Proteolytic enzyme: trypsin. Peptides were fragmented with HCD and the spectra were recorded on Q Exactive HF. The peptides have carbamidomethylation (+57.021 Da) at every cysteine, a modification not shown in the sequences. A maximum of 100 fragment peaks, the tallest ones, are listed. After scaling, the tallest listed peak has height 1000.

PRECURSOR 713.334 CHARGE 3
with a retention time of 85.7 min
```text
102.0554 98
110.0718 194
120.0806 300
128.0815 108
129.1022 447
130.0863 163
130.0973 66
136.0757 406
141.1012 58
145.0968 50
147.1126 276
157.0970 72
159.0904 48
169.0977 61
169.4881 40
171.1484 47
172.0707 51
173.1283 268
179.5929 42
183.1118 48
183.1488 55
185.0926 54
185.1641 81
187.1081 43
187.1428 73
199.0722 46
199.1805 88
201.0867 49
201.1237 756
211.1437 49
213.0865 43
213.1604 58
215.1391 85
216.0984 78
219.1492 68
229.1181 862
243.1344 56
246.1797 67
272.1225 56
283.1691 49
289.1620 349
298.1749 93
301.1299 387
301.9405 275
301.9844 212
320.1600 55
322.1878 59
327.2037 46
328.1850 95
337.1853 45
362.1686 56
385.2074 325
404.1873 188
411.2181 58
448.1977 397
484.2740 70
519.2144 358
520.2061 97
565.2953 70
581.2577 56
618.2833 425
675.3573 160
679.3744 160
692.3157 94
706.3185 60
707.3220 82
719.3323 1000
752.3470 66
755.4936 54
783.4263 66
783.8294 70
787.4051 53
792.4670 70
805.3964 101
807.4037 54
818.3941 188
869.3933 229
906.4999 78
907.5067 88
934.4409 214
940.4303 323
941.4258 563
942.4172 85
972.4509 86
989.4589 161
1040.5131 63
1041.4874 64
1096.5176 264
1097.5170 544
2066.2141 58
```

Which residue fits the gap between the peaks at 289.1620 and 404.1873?
The spacing of 115.0253 matches aspartate (D), whose residue mass is 115.0269.

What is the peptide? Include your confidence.
YHFPFLETNGNVTVDDNR
Confidence: 0.99

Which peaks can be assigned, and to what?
{"289.1620": "y2+ +NR", "404.1873": "y3+ +D", "519.2144": "y4+ +D", "618.2833": "y5+ +V", "719.3323": "y6+ +T", "818.3941": "y7+ +V", "989.4589": "y9+ +GN", "301.1299": "b2+ +YH", "448.1977": "b3+ +F", "692.3157": "b5+ +PF", "805.3964": "b6+ +L", "934.4409": "b7+ +E", "972.4509": "y9-NH3+", "752.3470": "b13-NH3++", "707.3220": "prec-H2O+++", "102.0554": "immonium E", "110.0718": "immonium H", "120.0806": "immonium F", "136.0757": "immonium Y"}